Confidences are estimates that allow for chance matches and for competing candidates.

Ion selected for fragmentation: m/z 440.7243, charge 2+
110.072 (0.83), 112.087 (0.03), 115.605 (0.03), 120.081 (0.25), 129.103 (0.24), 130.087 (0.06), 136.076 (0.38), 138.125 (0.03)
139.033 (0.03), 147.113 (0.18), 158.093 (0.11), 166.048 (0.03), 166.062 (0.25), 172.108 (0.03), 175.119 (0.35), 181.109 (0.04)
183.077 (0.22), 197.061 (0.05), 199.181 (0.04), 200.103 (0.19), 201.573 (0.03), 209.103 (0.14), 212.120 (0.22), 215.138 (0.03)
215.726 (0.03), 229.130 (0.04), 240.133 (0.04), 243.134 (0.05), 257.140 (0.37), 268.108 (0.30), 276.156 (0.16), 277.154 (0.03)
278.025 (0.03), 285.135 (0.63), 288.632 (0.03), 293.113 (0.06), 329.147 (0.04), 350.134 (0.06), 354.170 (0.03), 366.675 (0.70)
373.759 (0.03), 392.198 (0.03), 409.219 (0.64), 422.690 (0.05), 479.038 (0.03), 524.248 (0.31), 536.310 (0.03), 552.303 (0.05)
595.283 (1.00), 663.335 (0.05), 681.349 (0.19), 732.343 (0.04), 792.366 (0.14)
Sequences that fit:
1. AQEIYEK (95%)
Mods: none; Precursor mass error: +0.3 ppm; Backbone bonds with an ion: 4 of 6; Protein: Golgin subfamily B member 1 (GOLGB1, Q14789); Protein's organism: Homo sapiens; Residues the ladder does not order: A1-Q2, I4-Y5
Peak assignments:
immonium Y: 136.076
y1-H2O: 129.103
b2-NH3: 183.077
b2: 200.103
y5: 681.349
y1: 147.113
y2: 276.156
y1-NH3: 130.087
y4: 552.303
y5-H2O: 663.335
b3: 329.147
a2: 172.108

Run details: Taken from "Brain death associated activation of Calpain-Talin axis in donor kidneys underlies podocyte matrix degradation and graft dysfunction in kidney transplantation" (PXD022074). Sample: Homo sapiens. The sample: run type: fraction series; material: kidney cortex biopsy, pooled; fraction: gel slice 03. The proteins underwent trypsin digestion. Run on Q Exactive HF.